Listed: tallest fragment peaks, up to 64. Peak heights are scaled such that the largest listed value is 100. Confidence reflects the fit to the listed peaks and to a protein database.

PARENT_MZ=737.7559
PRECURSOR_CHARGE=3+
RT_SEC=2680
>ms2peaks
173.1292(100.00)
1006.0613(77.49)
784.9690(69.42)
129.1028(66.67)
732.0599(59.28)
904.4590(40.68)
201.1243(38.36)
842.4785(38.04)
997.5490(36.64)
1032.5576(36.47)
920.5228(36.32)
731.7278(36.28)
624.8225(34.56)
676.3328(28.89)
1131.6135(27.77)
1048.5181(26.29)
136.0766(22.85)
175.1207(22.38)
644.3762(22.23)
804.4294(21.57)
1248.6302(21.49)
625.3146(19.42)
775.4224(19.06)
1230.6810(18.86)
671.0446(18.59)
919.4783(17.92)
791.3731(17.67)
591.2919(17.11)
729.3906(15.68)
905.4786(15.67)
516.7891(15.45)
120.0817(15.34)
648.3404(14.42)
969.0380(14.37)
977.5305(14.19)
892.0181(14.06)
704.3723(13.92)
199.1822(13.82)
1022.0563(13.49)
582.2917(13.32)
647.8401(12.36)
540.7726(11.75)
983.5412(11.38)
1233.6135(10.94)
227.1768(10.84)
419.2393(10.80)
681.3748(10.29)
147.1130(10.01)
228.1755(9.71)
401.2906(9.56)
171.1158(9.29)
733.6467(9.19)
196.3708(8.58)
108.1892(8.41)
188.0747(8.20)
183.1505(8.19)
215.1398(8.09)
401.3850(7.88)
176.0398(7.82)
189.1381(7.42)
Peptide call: SLGNGVDPLKVVKEMGADILR [probable]
Elemental formula: C96H167N27O30S | Precursor error: +16.5 ppm | Share of listed intensity explained: 58% | Backbone bonds with an ion: 14 of 20 | Source protein: Isoleucine--tRNA ligase (ileS, A0A8S0W560) | Residues: 598-618 | Precursor neutral mass: 2210.246 Da | Order taken from the database: S1-L2, P8-K10, G16-D18
Fragment annotation: y1+ 175.12 | y3+ 401.29 | y6+ 644.38 | y7+ 775.42 | y8+ 904.46 | y9+ 1032.56 | y9++ 516.79 | y10+ 1131.61 | y11+ 1230.68 | y14++ 784.97 | y15++ 842.48 | y16++ 892.02 | y17++ 920.52 | y18++ 977.53 | y19++ 1006.06 | y19+++ 671.04 | b2+ 201.12 | y18-NH3++ 969.04 | y19-NH3++ 997.55 | b16-NH3++ 804.43 | a2+ 173.13 | parent-NH3+++ 732.06 | int. LG 171.12 | int. IL-CO 199.18 | int. IL 227.18

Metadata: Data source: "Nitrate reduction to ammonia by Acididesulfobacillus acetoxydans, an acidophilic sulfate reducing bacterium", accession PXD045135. Species of origin: Acididesulfobacillus acetoxydans. The sample: strain: DSM 29876; material: cells; medium: anoxic basal medium with glycerol and yeast extract; time: mid-exponential phase; treatment: nitrate as electron acceptor (20 mM nitrate). Proteolysis: trypsin. Fragment spectra were generated by HCD and measured on Orbitrap Exploris 480.